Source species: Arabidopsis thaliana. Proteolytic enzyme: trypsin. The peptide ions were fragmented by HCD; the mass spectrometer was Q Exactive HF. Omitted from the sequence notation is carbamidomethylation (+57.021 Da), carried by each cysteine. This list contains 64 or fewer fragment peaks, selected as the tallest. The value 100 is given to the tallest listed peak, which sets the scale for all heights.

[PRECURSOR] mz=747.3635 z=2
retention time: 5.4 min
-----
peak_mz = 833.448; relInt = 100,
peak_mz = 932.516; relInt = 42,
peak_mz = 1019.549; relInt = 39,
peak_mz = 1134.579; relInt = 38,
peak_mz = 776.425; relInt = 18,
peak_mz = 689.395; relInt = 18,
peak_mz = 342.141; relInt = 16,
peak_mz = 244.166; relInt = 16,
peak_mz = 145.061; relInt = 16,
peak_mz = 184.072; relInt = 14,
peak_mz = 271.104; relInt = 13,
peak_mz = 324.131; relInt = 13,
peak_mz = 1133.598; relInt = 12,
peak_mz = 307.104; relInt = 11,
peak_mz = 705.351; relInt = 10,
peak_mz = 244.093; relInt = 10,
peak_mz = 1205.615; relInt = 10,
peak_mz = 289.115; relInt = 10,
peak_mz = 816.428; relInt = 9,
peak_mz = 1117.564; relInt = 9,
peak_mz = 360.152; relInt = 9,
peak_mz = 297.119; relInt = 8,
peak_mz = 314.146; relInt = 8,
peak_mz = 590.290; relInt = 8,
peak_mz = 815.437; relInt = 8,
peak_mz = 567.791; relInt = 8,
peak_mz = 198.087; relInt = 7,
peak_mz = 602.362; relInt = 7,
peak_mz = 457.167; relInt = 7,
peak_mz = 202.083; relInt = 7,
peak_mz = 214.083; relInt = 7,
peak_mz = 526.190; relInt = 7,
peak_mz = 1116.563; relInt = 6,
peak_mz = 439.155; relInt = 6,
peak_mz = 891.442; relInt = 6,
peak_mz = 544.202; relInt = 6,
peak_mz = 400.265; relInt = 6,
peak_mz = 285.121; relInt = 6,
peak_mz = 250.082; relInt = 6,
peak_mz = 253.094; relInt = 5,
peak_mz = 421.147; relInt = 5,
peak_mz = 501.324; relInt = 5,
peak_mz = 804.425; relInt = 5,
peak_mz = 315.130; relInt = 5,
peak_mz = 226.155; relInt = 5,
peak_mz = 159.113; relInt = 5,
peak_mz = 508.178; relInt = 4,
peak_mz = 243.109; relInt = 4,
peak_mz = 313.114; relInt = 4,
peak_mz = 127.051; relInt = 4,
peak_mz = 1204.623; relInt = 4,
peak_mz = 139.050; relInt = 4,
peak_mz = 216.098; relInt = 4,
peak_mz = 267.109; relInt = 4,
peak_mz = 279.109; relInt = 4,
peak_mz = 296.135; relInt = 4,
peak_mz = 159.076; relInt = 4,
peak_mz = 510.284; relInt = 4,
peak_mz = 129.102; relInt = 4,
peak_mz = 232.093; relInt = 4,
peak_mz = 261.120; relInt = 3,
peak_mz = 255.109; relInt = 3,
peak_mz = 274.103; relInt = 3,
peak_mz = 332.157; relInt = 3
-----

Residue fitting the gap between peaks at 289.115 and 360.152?
The gap equals 71.037 and corresponds to alanine (A), which has a residue mass of 71.037.

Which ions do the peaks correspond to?
833.448 [y8], 932.516 [y9], 1019.549 [y10], 1134.579 [y11], 776.425 [y7], 689.395 [y6], 342.141 [b5-H2O], 244.166 [y2], 145.061 [b2], 184.072 [b3-H2O], 271.104 [b4-H2O], 1205.615 [y12], 289.115 [b4], 816.428 [y8-NH3], 360.152 [b5], 815.437 [y8-H2O], 567.791 [y11 2+], 198.087 [int GSA-H2O], 602.362 [y5], 457.167 [b6-H2O], 202.083 [b3], 214.083 [int SGS-H2O], 1116.563 [y11-H2O], 544.202 [b7-H2O], 400.265 [y3], 226.155 [y2-H2O], 127.051 [b2-H2O], 216.098 [int GSA], 159.076 [int SA], 129.102 [y1-H2O], 232.093 [int SGS], 261.120 [a4], 274.103 [int SAN(deam)], 332.157 [a5]

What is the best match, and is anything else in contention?
GSGSAN(deam)SVGSSTTRPK
Probability: 99%

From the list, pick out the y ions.
y2, y3, y5, y6, y7, y8, y9, y10, y11 and y12.

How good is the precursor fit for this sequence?
Error +0.5 ppm vs. calculated m/z 747.3632.